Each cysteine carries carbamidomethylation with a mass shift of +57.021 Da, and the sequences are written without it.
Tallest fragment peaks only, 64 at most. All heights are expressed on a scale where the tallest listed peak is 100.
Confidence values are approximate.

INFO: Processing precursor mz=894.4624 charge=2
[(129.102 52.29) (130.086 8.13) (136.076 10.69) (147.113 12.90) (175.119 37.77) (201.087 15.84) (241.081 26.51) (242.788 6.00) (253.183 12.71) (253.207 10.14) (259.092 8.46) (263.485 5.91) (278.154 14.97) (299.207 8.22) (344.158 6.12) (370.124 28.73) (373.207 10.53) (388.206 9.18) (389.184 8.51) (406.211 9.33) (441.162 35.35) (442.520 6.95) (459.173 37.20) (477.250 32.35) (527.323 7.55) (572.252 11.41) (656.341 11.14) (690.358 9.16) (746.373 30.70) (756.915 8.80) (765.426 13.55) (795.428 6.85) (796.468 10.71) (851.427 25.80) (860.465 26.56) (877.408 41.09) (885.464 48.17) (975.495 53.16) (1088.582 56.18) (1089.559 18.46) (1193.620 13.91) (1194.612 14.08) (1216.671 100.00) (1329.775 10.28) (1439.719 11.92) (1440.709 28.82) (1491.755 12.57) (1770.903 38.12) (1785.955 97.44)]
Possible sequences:
1. EEEAIKLDGLNVAQMK	confident, 99%
Elemental formula: C76H130N20O27S; Precursor error: -1.8 ppm; Intensity explained: 58%; Precursor neutral mass: 1786.910 Da; Order not fixed by the main ion series: E3-A4, G9-L10, N11-V12
Assigned peaks: 147.113 -> y1 | 278.154 -> y2 | 406.211 -> y3 | 477.250 -> y4 | 690.358 -> y6 | 860.465 -> y8 | 975.495 -> y9 | 1088.582 -> y10 | 1216.671 -> y11 | 765.426 -> y14++ | 259.092 -> b2 | 459.173 -> b4 | 572.252 -> b5 | 656.341 -> b12++ | 129.102 -> y1-H2O | 130.086 -> y1-NH3 | 389.184 -> y3-NH3 | 756.915 -> y14-NH3++ | 241.081 -> b2-H2O | 370.124 -> b3-H2O | 441.162 -> b4-H2O | 795.428 -> b7-H2O | 1194.612 -> b11-H2O | 885.464 -> p-H2O++ | 201.087 -> internal EA

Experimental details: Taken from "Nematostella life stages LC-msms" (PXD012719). Biological source: Nematostella vectensis. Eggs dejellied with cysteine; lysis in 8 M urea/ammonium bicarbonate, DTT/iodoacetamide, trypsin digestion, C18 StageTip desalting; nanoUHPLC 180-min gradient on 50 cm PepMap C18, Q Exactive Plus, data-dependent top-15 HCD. For digestion, trypsin was used. Note that fragments of known charge are reported as if singly charged.